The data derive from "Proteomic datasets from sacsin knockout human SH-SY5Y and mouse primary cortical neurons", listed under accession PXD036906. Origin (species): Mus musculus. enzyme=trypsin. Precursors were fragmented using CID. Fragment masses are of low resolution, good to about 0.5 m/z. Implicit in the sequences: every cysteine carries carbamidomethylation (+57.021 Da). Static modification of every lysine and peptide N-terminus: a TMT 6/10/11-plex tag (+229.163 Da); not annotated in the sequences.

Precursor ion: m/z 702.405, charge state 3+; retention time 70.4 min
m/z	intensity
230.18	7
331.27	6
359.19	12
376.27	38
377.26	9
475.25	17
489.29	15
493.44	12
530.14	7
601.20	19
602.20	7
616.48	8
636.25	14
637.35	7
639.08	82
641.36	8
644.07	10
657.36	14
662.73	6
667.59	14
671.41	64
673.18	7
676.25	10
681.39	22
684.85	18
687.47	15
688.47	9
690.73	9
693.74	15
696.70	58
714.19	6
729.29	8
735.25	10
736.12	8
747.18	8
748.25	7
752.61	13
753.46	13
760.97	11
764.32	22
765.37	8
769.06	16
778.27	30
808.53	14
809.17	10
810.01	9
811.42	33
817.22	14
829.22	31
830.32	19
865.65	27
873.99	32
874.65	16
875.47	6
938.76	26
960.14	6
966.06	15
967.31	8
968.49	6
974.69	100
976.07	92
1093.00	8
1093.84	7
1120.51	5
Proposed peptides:
1. EIEIDRLNEQFIK (secure, 99%)
PTMs: only the fixed ones
Matched intensity: 43%
Cleavages seen: 10 of 12
Stretches of unproven order: L7-E9
Marked peaks:
a1	331.27
b1 or y1-NH3	359.19
y1	376.27
y1 M+1	377.26
y2	489.29
b6++	493.44
b3	601.20
b3 M+1	602.20
y3	636.25
y3 M+1	637.35
y8++	639.08
b9++	671.41
y9-H2O++	687.47
b4	714.19
b10++	735.25
y4	764.32
y4 M+1	765.37
b5-H2O	811.42
y11++	817.22
b5	829.22
b5 M+1	830.32
b12++ or y12-NH3++	865.65
y12++	873.99
y7	1120.51